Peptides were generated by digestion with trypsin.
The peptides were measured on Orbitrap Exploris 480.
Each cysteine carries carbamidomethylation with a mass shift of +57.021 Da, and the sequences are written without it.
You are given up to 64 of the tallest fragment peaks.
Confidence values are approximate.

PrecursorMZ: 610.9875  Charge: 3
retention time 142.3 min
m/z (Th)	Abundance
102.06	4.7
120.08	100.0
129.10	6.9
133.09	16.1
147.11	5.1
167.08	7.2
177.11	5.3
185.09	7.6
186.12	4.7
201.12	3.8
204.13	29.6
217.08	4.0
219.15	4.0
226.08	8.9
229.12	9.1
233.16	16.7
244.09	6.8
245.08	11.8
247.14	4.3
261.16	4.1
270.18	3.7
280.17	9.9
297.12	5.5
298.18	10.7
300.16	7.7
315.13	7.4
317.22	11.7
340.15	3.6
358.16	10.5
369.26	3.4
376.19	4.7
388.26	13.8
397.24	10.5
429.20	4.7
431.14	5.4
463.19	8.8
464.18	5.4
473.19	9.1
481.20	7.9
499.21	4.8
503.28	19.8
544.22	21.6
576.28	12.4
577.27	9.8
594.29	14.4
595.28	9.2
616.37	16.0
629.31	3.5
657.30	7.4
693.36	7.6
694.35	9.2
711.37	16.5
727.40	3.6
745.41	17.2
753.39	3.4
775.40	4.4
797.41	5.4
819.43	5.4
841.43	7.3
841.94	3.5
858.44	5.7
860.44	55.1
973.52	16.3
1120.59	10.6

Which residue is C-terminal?
It is lysine (K).

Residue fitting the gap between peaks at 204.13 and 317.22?
That is a gap of 113.09, so it matches leucine or isoleucine (L/I) (residue mass 113.08).

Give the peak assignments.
{"147.11": "y1", "204.13": "y2", "317.22": "y3", "388.26": "y4", "503.28": "y5", "616.37": "y6", "745.41": "y7", "860.44": "y8", "973.52": "y9", "1120.59": "y10", "244.09": "b2", "315.13": "b3", "499.21": "b5", "711.37": "b7", "858.44": "b8", "129.10": "y1-H2O", "186.12": "y2-H2O", "727.40": "y7-H2O", "226.08": "b2-H2O", "297.12": "b3-H2O", "481.20": "b5-H2O", "594.29": "b6-H2O", "595.28": "b6-NH3", "693.36": "b7-H2O", "694.35": "b7-NH3", "102.06": "a1", "167.08": "int PS-H2O", "185.09": "int PS", "201.12": "int SI", "217.08": "int DE-CO", "219.15": "int VF-CO", "229.12": "int ID", "233.16": "int FI-CO", "245.08": "int DE", "247.14": "int VF", "261.16": "int FI", "280.17": "int PSI-H2O", "298.18": "int PSI", "300.16": "int IDA", "340.15": "int IDE-H2O", "358.16": "int IDE", "376.19": "int FID", "397.24": "int PSIV", "429.20": "int EIDA", "473.19": "int DEID", "120.08": "immonium F"}

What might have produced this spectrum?
ENAPSIVFIDEIDAIGK
Chance of being right: 0.99

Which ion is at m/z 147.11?
Peak at m/z 147.11, assigned y1: the last residue (K), charge 1+.

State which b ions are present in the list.
b2, b3, b5, b7 and b8.

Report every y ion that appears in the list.
y1, y2, y3, y4, y5, y6, y7, y8, y9 and y10.

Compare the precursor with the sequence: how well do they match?
-0.2 ppm, based on a calculated m/z of 610.9876.